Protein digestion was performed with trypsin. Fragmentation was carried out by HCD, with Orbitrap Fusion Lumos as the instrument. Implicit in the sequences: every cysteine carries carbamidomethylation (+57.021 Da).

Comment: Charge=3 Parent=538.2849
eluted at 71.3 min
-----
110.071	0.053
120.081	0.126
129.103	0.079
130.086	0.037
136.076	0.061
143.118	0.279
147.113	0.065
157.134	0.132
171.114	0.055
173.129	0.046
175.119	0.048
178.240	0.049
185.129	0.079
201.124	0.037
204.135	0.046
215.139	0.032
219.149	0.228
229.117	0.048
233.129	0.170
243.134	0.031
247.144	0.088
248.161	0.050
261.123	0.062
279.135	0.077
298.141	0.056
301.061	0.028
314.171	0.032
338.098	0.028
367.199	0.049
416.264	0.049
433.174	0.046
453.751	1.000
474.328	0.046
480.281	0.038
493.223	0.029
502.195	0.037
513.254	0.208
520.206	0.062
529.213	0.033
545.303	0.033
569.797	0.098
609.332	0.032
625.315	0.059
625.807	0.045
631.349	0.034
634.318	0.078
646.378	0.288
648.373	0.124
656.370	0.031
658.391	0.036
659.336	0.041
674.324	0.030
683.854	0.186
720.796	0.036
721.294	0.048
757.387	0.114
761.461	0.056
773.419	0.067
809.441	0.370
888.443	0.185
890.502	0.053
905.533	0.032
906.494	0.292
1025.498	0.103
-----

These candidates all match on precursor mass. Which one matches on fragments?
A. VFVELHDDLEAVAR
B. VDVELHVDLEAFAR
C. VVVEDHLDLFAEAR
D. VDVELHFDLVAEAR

VFVELHDDLEAVAR, choice A.

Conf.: firm
What each peak is:
110.071: imm. H
120.081: imm. F
175.119: y1
219.149: a2
247.144: b2
314.171: int LEA
416.264: y4
513.254: y9++
545.303: y5
569.797: y10++
625.315: y11-H2O++
625.807: b11-H2O++
634.318: y11++
658.391: y6
683.854: y12++
757.387: y13++
773.419: y7
888.443: y8
1025.498: y9
Another precursor seems to contribute: GLPYGDLLTK, 2+, precursor 538.80. Ions: y1 147.113, b2 171.114, y2 248.161, y4 474.328, y6 646.378, y7 809.441, y8 906.494